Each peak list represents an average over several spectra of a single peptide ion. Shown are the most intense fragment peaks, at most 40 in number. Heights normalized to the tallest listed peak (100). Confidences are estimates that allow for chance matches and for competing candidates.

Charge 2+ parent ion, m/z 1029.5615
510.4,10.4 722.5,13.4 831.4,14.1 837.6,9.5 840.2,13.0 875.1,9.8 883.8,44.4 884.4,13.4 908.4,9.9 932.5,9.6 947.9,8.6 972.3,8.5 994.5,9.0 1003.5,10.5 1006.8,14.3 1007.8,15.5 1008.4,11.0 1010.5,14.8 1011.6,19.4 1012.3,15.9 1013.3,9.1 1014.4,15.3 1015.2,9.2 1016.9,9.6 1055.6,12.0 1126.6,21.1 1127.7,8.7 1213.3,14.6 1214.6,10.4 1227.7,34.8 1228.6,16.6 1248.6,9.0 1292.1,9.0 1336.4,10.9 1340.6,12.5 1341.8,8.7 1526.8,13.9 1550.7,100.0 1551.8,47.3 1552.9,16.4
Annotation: 510.4 = y4; 722.5 = y6; 837.6 = y7; 908.4 = y8; 1055.6 = y9; 1126.6 = y10; 1227.7 = y11; 1340.6 = y12; 1550.7 = y14; 840.2 = y15(2+); 883.8 = y16(2+); 831.4 = b7; 932.5 = b8; 1003.5 = b9; 1127.7 = y10 isotope; 1228.6 = y11 isotope; 1551.8 = y14 isotope
Leading candidate: YESKPLLTAFADIVYSLK
Chance of being right: 0.99
Alternatives: nothing close
Modified residues: none
Elemental formula: C98H152N20O28
Cleavages seen: 11 of 17
Source protein: Acyl-CoA (8-3)-desaturase (Fads1, Q920R3)
Protein's organism: Rattus norvegicus
Order not fixed by the main ion series: Y1-E2, P5-L6, I13-V14, Y15-K18

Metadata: The origin of the sample is Rattus norvegicus. Ion dissociation was performed by CID. The fragment scans are low resolution (about ±0.5 m/z).